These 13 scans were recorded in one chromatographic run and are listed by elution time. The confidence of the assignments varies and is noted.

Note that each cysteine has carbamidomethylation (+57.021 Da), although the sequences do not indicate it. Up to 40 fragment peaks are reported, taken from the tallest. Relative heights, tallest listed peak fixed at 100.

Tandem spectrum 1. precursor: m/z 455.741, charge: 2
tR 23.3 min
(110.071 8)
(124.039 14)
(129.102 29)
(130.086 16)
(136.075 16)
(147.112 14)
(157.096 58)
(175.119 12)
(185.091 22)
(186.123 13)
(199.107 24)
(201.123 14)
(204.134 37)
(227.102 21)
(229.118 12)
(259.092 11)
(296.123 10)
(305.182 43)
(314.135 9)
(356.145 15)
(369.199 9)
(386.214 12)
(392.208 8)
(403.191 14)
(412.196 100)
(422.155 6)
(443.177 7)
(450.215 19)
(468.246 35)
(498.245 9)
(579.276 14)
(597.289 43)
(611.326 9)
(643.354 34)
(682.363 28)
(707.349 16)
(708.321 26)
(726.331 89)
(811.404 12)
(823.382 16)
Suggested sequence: VEALEHGR, probable, 90%
Calculated mass: 909.4668 Da
Protein match: Possible dehydrogenase/reductase (Rv0331, O07255)
Position in protein: 141-148
Organism: Mycobacterium tuberculosis
Measured neutral mass: 909.467 Da
Peak assignments:
110.071  imm. H
175.119  y1
201.123  a2
229.118  b2
369.199  y3
498.245  y4
611.326  y5
682.363  y6
811.404  y7
Probably mixed in: SPEEYTGK/2 at m/z 455.71, with y1 147.112, b2 185.091, y2 204.134, y3 305.182, b3 314.135, b4 443.177, y4 468.246, y5 597.289, y6 726.331, y7 823.382

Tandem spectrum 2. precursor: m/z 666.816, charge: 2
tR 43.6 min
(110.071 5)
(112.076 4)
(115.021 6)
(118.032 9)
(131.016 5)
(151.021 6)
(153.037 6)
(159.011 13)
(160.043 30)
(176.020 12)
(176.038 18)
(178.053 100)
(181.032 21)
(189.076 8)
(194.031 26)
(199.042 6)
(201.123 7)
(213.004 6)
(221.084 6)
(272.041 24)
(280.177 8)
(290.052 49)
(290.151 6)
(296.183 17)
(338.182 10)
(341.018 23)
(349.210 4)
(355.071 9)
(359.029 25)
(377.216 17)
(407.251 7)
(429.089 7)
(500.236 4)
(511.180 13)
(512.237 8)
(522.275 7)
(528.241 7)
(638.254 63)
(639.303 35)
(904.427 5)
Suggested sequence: EVEATGSHPFMK, probable, 90%
Calculated mass: 1331.6180 Da
Protein match: Replicative DNA helicase DnaB (dnaB, P9WMR3)
Position in protein: 465-476
Organism: Mycobacterium tuberculosis
Measured neutral mass: 1331.617 Da
Peak assignments:
110.071  imm. H
201.123  a2
512.237  b5-H2O
522.275  y4
528.241  b10++
904.427  y8

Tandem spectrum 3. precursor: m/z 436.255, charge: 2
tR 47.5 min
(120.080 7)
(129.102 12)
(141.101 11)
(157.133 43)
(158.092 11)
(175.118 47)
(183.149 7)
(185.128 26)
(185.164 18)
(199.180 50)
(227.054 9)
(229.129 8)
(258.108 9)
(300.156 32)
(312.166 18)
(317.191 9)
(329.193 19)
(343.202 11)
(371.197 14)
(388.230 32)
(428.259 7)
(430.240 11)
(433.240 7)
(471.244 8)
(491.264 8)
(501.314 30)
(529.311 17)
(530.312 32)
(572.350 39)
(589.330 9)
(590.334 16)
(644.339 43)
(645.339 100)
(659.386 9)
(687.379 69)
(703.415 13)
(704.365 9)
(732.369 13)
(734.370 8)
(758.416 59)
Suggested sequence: LADALAAAR, secure, 99%
Calculated mass: 870.4923 Da
Protein match: Possible secreted protease (Rv2672, P71969)
Position in protein: 365-373
Organism: Mycobacterium tuberculosis
Measured neutral mass: 870.495 Da
Peak assignments:
157.133  a2
158.092  y1-NH3
175.118  y1
185.128  b2
229.129  y2-NH3
258.108  int. ADA
300.156  b3
317.191  y3
371.197  b4
388.230  y4
501.314  y5
572.350  y6
687.379  y7
758.416  y8

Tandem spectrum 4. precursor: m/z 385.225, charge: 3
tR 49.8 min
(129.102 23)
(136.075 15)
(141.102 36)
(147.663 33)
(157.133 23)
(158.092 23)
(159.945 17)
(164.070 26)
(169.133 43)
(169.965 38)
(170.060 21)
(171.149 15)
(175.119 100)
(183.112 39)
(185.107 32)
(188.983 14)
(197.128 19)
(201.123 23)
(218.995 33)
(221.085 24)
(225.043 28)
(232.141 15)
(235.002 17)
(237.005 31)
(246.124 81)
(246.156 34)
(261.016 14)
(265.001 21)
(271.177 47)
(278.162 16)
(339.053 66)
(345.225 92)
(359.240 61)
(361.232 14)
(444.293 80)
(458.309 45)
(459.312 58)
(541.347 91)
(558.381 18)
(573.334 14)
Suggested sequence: WGARPAVAAVR, uncertain, 60%
Measured neutral mass: 1152.653 Da
Peak assignments:
158.092  y1-NH3
175.119  y1
345.225  y3

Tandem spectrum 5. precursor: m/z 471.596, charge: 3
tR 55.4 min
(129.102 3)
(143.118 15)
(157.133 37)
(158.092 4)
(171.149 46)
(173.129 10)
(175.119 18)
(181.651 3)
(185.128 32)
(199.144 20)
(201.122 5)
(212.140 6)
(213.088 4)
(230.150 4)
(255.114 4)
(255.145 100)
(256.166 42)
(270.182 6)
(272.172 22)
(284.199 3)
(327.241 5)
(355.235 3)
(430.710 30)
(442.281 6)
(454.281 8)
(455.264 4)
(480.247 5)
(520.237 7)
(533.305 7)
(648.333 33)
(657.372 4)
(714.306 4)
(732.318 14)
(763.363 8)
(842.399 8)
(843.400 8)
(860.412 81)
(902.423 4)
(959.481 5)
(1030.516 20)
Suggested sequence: VVAIAVPDDRTEK, secure, 99%
Calculated mass: 1411.7671 Da
Protein match: 4-hydroxyphenylalkanoate adenylyltransferase (fadD29, P95141)
Position in protein: 527-539
Organism: Mycobacterium tuberculosis
Measured neutral mass: 1411.766 Da
Peak assignments:
129.102  y1-H2O
157.133  int. AI-CO
171.149  a2
185.128  int. AI
199.144  b2
213.088  int. PD
256.166  int. AIA
270.182  b3
284.199  int. VAI
355.235  int. VAIA
430.710  y7++
480.247  y8++
533.305  y4
648.333  y5
714.306  int. PDDRTE
763.363  y6
842.399  y7-H2O
843.400  y7-H2O iso1
860.412  y7
959.481  y8
1030.516  y9

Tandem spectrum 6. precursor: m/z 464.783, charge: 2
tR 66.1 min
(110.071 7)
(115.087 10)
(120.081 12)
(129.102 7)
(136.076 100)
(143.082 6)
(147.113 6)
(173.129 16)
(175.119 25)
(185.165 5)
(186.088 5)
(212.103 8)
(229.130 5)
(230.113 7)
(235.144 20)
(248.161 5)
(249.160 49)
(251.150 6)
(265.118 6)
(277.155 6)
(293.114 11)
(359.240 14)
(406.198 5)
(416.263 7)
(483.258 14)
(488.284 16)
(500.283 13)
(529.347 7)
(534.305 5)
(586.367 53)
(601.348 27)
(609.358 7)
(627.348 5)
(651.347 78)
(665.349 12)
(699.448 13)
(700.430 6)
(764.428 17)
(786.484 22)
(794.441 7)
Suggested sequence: AASLGIQIR, secure, 99%
Calculated mass: 927.5502 Da
Protein match: Possible flavoprotein (Rv1817, Q50616)
Position in protein: 186-194
Organism: Mycobacterium tuberculosis
Measured neutral mass: 927.551 Da
Peak assignments:
115.087  a2
143.082  b2
175.119  y1
212.103  b3-H2O
230.113  b3
416.263  y3
529.347  y4
586.367  y5
699.448  y6
786.484  y7
Probably mixed in: YLYEIAR/2 at m/z 464.25, with b2 277.155, y3 359.240, y4 488.284, y5 651.347, y6 764.428

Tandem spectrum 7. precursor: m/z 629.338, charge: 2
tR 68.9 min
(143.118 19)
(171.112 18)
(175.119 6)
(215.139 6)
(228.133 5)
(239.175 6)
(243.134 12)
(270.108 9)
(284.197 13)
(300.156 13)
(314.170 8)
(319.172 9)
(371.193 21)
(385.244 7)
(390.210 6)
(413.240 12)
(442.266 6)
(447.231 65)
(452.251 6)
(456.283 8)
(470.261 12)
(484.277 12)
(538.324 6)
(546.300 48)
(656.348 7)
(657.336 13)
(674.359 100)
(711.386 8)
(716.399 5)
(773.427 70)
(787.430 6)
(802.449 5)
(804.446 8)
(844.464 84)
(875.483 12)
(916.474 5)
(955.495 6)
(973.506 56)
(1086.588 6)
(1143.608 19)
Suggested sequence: DPGLAGVTITDAK, probable, 90%
Calculated mass: 1256.6612 Da
Protein match: Ribosome-binding factor A (rbfA, P9WHJ7)
Position in protein: 28-40
Organism: Mycobacterium tuberculosis
Measured neutral mass: 1256.661 Da
Peak assignments:
270.108  b3
787.430  y8-NH3
804.446  y8
875.483  y9
Probably mixed in: LGLEAVQVGAGSR/2 at m/z 628.85, with b2 171.112, y1 175.119, b3 284.197, y3 319.172, y4 390.210, b4 413.240, y5 447.231, b5 484.277, y6 546.300, y7 674.359, y8 773.427, y9 844.464, y10 973.506, y11 1086.588, y12 1143.608

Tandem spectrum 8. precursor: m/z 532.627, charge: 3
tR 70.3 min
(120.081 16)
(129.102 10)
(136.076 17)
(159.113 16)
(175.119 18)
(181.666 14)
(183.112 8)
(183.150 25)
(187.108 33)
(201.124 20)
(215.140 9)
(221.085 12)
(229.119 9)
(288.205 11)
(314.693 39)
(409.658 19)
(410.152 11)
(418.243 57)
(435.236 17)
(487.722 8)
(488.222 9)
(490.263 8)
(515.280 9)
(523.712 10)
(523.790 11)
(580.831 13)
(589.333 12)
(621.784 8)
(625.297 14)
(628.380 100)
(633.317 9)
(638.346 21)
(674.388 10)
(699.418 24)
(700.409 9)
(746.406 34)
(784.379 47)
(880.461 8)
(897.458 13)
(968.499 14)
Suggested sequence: YNIHANALAPIAATR, probable, 90%
Calculated mass: 1594.8580 Da
Protein match: Putative short-chain type dehydrogenase/reductase Rv0148 (Rv0148, P96825)
Position in protein: 185-199
Organism: Mycobacterium tuberculosis
Measured neutral mass: 1594.859 Da
Peak assignments:
136.076  imm. Y
175.119  y1
314.693  y6++
418.243  y4
628.380  y6
699.418  y7
784.379  b7
897.458  b8
968.499  b9

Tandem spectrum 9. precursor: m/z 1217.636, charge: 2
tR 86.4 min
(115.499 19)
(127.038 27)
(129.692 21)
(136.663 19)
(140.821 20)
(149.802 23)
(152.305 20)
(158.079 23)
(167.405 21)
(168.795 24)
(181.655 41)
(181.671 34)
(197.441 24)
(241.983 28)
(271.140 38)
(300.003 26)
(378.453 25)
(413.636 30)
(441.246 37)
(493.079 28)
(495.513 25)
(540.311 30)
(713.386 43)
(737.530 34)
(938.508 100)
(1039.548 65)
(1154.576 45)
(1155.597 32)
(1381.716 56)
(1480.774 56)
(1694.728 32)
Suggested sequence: AAQVAVEEGVVNLDTPAGPPGSTVR, probable, 90%
Calculated mass: 2433.2500 Da
Protein match: Conserved protein (Rv2257c, O53531)
Position in protein: 49-73
Organism: Mycobacterium tuberculosis
Measured neutral mass: 2433.257 Da
Peak assignments:
271.140  b3
441.246  b5
540.311  b6
713.386  y7
938.508  y10
1039.548  y11
1154.576  y12
1381.716  y14
1480.774  y15

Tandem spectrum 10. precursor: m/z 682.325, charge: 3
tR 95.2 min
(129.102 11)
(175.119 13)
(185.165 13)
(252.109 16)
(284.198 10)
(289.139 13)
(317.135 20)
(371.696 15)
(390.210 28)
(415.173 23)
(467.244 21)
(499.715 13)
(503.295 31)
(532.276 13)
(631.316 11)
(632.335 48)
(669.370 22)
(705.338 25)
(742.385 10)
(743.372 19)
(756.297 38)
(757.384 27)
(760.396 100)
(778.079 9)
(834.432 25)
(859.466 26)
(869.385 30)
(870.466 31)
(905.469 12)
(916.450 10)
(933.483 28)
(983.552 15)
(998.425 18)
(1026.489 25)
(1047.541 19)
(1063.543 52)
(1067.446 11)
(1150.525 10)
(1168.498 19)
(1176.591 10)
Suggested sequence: NHYPEDIESTVQEITGGR, secure, 99%
Calculated mass: 2043.9498 Da
Protein match: Putative fatty-acid--CoA ligase FadD21 (fadD21, P9WQ49)
Position in protein: 470-487
Organism: Mycobacterium tuberculosis
Measured neutral mass: 2043.953 Da
Peak assignments:
175.119  y1
252.109  b2
371.696  y7-H2O++
390.210  y4
415.173  b3
499.715  b8++
503.295  y5
632.335  y6
742.385  y7-H2O
743.372  y7-NH3
756.297  b6
760.396  y7
859.466  y8
869.385  b7
998.425  b8
1047.541  y10
1067.446  b9-H2O
1168.498  b10-H2O
1176.591  y11
Probably mixed in: VRGDTVEIIPSYEELAVR/3 at m/z 682.70, with b7 757.384, b8 870.466, b9 983.552, y9 1063.543

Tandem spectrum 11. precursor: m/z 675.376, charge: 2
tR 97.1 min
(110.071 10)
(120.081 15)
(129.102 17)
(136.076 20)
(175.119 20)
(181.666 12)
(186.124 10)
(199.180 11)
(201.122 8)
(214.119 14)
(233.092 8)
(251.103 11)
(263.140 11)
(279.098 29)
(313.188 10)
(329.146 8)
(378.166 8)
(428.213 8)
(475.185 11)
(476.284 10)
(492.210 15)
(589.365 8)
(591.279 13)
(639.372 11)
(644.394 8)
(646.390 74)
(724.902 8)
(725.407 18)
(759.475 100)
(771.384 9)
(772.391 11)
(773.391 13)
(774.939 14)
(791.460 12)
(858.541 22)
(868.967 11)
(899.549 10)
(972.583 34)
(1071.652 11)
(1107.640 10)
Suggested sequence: YDVNVIGLTLSR, uncertain, 50%; else YDVNVIGITLSR, uncertain, 50%
Measured neutral mass: 1348.737 Da
Peak assignments (top candidate):
136.076  imm. Y
175.119  y1
186.124  int. VN-CO
201.122  int. LS
214.119  int. VN
251.103  a2
279.098  b2
313.188  int. VNV
329.146  int. DVN
378.166  b3
428.213  int. DVNV
475.185  b4-NH3
476.284  y4
492.210  b4
589.365  y5
591.279  b5
646.390  y6
759.475  y7
858.541  y8
972.583  y9
1071.652  y10

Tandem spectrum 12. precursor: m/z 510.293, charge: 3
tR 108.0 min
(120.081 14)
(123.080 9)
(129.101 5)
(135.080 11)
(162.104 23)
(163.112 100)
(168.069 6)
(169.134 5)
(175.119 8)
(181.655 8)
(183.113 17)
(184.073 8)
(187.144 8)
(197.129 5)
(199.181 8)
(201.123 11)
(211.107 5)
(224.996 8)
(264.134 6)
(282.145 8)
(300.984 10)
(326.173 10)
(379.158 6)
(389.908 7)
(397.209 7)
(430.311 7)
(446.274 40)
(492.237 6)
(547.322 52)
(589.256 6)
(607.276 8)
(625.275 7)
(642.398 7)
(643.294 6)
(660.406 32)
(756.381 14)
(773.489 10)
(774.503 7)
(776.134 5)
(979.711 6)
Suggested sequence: EVDPTTLLLTGLTR, probable, 90%
Calculated mass: 1527.8508 Da
Protein match: Conserved protein (Rv2314c, P71898)
Position in protein: 373-386
Organism: Mycobacterium tuberculosis
Measured neutral mass: 1527.857 Da
Peak assignments:
175.119  y1
201.123  a2
211.107  b2-H2O
446.274  y4
547.322  y5
642.398  y6-H2O
643.294  b6
660.406  y6
756.381  b7
773.489  y7

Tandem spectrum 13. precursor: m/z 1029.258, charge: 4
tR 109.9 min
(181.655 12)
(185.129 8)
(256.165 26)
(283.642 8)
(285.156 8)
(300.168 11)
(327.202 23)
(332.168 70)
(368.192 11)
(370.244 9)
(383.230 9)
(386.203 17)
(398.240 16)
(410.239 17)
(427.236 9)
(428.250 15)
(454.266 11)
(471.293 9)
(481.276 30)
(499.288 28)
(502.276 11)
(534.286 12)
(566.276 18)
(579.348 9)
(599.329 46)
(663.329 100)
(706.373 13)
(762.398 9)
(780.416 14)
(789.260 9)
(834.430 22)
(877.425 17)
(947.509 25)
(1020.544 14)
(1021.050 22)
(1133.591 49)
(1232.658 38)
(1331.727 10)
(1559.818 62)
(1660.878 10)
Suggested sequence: LTSTLFEPVDAVSVPLHTNGATLSIGGDDDDVDVPPFM(ox)R, uncertain, 60%
Measured neutral mass: 4113.003 Da
Peak assignments:
283.642  y4++
300.168  y5-CH4SO++
332.168  y5++
383.230  int. VSVP
502.276  y4-CH4SO
566.276  y4
599.329  y5-CH4SO
663.329  y5
762.398  y6
877.425  y7
Probably mixed in: ALAAATPMVVWLQTASTQAK/2 at m/z 1029.56, with b2 185.129, b3 256.165, b4 327.202, b5 398.240, b6 499.288, y5 534.286, y7 706.373, y8 834.430, y10 1133.591, y11 1232.658, y12 1331.727, y14 1559.818, y15 1660.878

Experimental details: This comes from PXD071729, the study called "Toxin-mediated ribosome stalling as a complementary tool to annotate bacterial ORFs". Sampled organism(s): Mycobacterium tuberculosis H37Rv. The proteins had been digested by trypsin. The instrument was Orbitrap Eclipse.